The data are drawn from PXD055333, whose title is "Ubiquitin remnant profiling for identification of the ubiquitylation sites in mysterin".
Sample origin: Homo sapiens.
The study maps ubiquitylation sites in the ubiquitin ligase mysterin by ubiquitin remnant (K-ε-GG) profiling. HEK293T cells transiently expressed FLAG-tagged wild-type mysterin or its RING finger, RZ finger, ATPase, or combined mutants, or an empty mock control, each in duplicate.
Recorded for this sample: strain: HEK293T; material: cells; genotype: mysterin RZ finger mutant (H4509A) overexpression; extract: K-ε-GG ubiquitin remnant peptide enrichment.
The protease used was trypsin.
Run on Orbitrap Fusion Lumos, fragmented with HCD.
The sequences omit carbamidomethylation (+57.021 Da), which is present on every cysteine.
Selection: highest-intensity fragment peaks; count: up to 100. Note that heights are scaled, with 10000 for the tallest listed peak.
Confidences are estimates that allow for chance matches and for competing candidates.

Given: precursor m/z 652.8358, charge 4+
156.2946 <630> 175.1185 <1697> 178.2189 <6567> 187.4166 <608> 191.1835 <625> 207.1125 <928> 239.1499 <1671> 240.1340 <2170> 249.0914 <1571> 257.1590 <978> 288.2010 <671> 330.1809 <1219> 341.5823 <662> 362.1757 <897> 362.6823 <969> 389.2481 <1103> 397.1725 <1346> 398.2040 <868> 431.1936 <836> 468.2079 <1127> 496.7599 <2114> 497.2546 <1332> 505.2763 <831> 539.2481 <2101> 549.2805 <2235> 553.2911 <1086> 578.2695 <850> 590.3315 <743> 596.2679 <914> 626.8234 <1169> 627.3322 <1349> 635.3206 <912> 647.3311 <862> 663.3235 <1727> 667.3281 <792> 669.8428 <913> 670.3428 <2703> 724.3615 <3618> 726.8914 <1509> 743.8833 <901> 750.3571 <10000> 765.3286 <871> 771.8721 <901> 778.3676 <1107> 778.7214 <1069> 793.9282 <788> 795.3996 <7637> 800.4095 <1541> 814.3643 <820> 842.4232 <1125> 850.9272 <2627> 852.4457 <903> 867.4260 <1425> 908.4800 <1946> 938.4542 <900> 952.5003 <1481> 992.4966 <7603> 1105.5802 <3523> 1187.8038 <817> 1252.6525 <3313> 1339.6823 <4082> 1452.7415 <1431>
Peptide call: KQPPSDAALTM[Oxidation]LSFIK[GG]SNCTLR [0.99]
Molecular formula: C111H186N32O36S2
Error: -0.3 ppm
Intensity explained: 74%
From protein: E3 ubiquitin-protein ligase RNF213 (RNF213, Q63HN8)
Protein's organism: Homo sapiens
Observed mass: 2607.314 Da
Peak identities: 175.1185 y1 | 239.1499 b2-H2O | 240.1340 b2-NH3 | 249.0914 int(TM[Oxidation]) | 257.1590 b2 | 288.2010 y2 | 362.1757 int(LTM[Oxidation]) | 362.6823 b7²⁺ | 389.2481 y3 | 397.1725 int(PPSD) | 398.2040 b8²⁺ | 468.2079 int(PPSDA) | 496.7599 y7²⁺ | 505.2763 b10²⁺ | 539.2481 int(PPSDAA) | 549.2805 y4 | 553.2911 y8²⁺ | 590.3315 int(SFIK[GG]) | 626.8234 y9²⁺ | 635.3206 b12²⁺ | 663.3235 y5 | 669.8428 b13-H2O²⁺ | 670.3428 y10²⁺ | 724.3615 b7 | 726.8914 y11²⁺ | 750.3571 y6 | 778.3676 b8-NH3 | 795.3996 b8 | 800.4095 y12²⁺ | 842.4232 y13-NH3²⁺ | 850.9272 y13²⁺ | 908.4800 b9 | 992.4966 y7 | 1105.5802 y8 | 1252.6525 y9 | 1339.6823 y10 | 1452.7415 y11